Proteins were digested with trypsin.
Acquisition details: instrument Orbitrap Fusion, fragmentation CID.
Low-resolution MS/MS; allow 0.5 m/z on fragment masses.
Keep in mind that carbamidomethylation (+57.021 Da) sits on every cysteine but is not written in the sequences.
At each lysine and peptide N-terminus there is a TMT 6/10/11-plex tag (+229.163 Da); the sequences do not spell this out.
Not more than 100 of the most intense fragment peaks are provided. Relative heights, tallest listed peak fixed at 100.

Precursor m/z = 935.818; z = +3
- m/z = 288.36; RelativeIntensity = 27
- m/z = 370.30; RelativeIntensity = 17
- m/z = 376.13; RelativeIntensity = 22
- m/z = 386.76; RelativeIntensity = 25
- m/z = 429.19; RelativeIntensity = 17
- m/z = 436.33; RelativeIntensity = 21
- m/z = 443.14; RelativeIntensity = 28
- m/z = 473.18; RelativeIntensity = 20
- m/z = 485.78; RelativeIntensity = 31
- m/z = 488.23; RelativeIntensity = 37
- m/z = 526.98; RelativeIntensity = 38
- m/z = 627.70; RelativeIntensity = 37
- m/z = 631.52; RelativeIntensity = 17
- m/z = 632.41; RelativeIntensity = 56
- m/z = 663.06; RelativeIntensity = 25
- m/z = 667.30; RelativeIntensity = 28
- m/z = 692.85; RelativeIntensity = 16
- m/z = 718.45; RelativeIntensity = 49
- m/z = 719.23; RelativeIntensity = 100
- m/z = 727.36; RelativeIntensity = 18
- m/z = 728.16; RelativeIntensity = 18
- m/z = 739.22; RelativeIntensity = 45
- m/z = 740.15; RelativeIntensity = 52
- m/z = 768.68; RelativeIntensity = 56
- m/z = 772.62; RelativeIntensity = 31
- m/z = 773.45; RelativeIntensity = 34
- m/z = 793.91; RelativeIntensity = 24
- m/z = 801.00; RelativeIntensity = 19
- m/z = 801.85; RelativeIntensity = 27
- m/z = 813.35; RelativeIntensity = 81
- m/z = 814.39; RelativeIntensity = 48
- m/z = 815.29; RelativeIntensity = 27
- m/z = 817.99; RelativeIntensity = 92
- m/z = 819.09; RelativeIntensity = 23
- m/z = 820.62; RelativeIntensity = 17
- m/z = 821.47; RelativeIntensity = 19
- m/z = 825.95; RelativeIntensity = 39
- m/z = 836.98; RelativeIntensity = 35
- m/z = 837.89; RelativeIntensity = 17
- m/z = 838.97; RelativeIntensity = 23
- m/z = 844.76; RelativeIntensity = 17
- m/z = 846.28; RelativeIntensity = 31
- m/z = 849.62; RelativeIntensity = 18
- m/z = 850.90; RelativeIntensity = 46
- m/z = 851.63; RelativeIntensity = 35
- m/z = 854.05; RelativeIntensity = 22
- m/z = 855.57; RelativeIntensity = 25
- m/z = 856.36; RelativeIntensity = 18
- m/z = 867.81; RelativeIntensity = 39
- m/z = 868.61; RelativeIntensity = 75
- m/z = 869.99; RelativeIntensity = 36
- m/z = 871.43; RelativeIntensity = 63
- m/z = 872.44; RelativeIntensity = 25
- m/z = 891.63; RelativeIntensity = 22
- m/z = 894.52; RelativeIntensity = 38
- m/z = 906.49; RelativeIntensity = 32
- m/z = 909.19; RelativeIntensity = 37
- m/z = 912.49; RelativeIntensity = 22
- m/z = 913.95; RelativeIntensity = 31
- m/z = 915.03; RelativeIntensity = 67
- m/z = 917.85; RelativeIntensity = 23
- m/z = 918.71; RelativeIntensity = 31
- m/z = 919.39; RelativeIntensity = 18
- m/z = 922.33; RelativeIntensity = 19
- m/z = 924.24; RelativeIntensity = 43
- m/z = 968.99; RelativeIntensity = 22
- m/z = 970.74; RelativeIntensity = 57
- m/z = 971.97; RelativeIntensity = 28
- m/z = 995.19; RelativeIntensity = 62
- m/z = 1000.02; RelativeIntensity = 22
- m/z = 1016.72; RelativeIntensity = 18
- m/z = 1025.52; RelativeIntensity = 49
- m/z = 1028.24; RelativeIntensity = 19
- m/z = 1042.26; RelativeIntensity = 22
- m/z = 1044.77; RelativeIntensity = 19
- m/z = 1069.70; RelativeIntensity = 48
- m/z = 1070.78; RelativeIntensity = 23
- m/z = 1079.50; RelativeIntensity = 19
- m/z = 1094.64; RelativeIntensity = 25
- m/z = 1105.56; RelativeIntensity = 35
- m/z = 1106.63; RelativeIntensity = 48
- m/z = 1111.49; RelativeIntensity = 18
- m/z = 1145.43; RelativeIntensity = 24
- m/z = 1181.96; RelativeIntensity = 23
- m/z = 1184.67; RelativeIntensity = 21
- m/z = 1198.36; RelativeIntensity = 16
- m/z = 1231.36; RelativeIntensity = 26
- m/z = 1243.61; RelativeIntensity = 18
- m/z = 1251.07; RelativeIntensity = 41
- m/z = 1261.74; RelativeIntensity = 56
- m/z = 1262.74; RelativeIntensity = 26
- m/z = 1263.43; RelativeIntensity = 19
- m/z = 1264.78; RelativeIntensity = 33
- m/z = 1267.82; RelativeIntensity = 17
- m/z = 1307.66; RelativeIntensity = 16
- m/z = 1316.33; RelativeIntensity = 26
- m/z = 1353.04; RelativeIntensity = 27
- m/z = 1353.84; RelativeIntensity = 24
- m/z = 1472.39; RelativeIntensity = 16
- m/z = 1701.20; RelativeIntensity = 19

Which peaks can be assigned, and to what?
* 288.36 = y2
* 488.23 = y4
* 718.45 = y6
* 1105.56 = y9
* 1261.74 = y11
* 631.52 = y11²⁺
* 918.71 = y16²⁺
* 871.43 = b7
* 970.74 = b8
* 1069.70 = b9
* 1184.67 = b10
* 850.90 = b15²⁺
* 1044.77 = b18²⁺
* 1316.33 = b23²⁺
* 370.30 = y3-NH3
* 772.62 = b6 or b13²⁺
* 872.44 = b7 M+1
* 1070.78 = b9 M+1
* 1262.74 = y11 M+1

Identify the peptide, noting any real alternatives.
VTDGAVVVVDCAEGVCVQTETVLR (secure, 99%)